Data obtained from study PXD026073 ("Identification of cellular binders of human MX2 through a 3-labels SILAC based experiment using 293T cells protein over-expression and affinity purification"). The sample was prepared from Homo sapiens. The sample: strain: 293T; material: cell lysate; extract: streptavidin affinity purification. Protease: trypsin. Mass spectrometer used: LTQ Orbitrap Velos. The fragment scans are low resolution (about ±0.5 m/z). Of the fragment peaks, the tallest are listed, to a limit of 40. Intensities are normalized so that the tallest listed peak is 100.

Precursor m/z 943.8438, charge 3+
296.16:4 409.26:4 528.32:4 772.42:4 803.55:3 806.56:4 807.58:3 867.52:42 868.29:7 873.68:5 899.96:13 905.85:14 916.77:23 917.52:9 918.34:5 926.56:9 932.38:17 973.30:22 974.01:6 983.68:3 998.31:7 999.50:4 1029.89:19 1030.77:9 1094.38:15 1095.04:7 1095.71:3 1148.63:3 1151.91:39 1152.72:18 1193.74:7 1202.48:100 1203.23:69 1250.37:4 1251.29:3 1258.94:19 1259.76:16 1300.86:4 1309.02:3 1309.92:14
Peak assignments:
b3-H2O	296.16
b4-H2O	409.26
b5	528.32
b7	772.42
y7	806.56
b8-H2O or y23-H2O³⁺	867.52
y24³⁺	905.85
y16²⁺	916.77
y17²⁺	973.30
b9	998.31
b9 13C	999.50
y18²⁺	1029.89
y19²⁺	1094.38
y20²⁺	1151.91
y21²⁺	1202.48
y22²⁺	1258.94
Leading candidate: DPTLTDELLNILTELTQLSK(cam)TTNAK
Estimated confidence: 0.35
Lower-ranked matches: nothing close
Precursor neutral mass: 2828.510 Da